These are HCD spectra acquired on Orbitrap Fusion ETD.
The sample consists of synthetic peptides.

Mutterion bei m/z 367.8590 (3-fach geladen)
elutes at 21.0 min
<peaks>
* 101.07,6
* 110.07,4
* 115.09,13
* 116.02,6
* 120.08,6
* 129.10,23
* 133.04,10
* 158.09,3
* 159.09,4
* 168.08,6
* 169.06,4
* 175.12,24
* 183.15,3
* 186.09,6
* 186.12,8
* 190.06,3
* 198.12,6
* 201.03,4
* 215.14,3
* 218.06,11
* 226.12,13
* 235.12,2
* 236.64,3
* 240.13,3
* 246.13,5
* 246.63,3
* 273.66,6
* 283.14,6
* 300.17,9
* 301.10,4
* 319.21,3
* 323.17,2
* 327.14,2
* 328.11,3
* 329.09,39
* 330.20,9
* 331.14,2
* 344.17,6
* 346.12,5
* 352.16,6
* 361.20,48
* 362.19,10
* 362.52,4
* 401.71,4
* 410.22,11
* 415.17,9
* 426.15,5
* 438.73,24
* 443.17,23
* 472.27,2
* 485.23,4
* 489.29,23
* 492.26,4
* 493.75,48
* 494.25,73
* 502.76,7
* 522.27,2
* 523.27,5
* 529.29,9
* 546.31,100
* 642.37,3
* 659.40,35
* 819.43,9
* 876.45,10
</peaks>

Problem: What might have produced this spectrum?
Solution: PQGC[Carbamidomethyl]LGKWR
Probability: 0.99

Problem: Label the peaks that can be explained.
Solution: 175.12 y1, 361.20 y2, 489.29 y3, 546.31 y4, 273.66 y4^2, 659.40 y5, 330.20 y5^2, 819.43 y6, 410.22 y6^2, 876.45 y7, 438.73 y7^2, 502.76 y8^2, 226.12 b2, 283.14 b3, 443.17 b4, 158.09 y1-17, 344.17 y2-17, 472.27 y3-17, 236.64 y3-17^2, 529.29 y4-17, 642.37 y5-17, 401.71 y6-17^2, 494.25 y8-17^2, 426.15 b4-17, 198.12 a2, 415.17 a4, 186.09 internal QG, 186.12 internal GK, 190.06 internal GC[Carbamidomethyl]-28, 218.06 internal GC[Carbamidomethyl], 331.14 internal GC[Carbamidomethyl]L, 346.12 internal QGC[Carbamidomethyl], 101.07 immonium Q, 133.04 immonium C(cam), 159.09 immonium W

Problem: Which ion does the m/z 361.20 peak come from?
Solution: m/z 361.20: y2, the last 2 residues (WR), charge 1+.

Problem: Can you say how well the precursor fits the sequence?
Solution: Calculation gives m/z 367.8589, hence an error of +0.2 ppm.

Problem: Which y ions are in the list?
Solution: y1, y2, y3, y4, y5, y6, y7 and y8.